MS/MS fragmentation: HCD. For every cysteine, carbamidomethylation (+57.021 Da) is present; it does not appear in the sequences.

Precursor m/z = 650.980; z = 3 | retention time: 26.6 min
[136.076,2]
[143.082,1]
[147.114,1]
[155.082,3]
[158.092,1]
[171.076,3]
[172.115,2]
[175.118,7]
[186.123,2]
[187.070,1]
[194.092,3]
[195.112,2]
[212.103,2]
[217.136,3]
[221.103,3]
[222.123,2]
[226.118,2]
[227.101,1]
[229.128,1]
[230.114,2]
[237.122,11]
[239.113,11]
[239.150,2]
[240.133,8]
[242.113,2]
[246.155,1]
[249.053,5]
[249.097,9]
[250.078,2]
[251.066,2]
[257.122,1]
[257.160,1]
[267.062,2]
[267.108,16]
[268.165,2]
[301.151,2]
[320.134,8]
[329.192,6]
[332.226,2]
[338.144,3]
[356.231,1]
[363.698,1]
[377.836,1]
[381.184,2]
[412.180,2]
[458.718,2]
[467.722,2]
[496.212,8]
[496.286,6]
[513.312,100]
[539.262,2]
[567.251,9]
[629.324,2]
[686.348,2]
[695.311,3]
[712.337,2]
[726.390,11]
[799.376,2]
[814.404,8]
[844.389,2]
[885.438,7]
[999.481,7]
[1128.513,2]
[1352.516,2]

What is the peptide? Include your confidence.
* HEASAAQKENAGEDPGLAR: very high, 99%

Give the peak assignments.
143.082 internal AA | 155.082 internal PG | 158.092 y1-NH3 | 175.118 y1 | 187.070 internal GE | 212.103 internal ASA-H2O | 229.128 y2-NH3 | 230.114 internal ASA | 239.113 a2 | 246.155 y2 | 249.097 b2-H2O | 257.160 y5++ | 267.108 b2 | 268.165 internal PGL | 301.151 internal ASAA | 320.134 b3-H2O | 338.144 b3 | 467.722 b9-H2O++ | 496.212 b5 | 496.286 y5-NH3 | 513.312 y5 | 567.251 b6 | 695.311 b7 | 814.404 y8 | 844.389 b17-H2O++ | 885.438 y9 | 999.481 y10 | 1128.513 y11

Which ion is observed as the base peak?
The ion observed at m/z 513.312 is y5. It represents the last 5 residues (PGLAR), charge 1+.

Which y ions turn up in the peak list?
y1, y2, y5, y8, y9, y10 and y11.

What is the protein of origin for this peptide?
Dermcidin (DCD, P81605), residues 35 to 53.